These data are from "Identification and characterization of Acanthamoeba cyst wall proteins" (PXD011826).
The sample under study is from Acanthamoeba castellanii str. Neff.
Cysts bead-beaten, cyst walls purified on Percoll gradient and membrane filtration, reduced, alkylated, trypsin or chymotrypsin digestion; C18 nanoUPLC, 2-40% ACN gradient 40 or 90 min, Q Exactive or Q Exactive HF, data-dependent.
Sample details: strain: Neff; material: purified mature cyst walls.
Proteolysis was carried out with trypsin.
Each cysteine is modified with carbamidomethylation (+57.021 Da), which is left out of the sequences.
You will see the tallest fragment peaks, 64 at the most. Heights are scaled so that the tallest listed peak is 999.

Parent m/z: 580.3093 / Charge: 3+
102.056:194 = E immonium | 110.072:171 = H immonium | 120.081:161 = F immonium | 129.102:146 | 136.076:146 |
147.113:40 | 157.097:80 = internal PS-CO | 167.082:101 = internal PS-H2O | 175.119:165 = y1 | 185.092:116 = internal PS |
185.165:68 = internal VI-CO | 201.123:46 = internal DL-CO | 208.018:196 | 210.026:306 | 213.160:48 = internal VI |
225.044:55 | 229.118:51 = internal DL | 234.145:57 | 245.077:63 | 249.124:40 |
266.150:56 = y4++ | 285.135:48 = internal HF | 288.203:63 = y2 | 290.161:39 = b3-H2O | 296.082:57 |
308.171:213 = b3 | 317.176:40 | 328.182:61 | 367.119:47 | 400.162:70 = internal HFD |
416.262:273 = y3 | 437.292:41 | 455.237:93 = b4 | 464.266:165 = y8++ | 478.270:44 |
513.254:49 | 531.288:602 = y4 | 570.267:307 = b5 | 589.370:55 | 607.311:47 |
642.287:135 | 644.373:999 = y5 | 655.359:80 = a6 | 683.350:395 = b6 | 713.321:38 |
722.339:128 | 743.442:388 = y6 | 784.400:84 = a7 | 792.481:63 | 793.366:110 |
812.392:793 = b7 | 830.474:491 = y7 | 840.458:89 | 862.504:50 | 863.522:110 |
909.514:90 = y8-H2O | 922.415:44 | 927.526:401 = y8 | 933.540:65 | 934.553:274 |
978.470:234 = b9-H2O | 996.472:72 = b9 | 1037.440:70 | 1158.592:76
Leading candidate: AVHFDLEPSVIDQIR (prob. 99%)
Modifications: none
Precursor mass error: +0.6 ppm
Intensity explained: 72%
Source protein: Tubulin alpha chain (ACA1_092650, L8GIC4)
Species: Acanthamoeba castellanii
Measured neutral mass: 1737.906 Da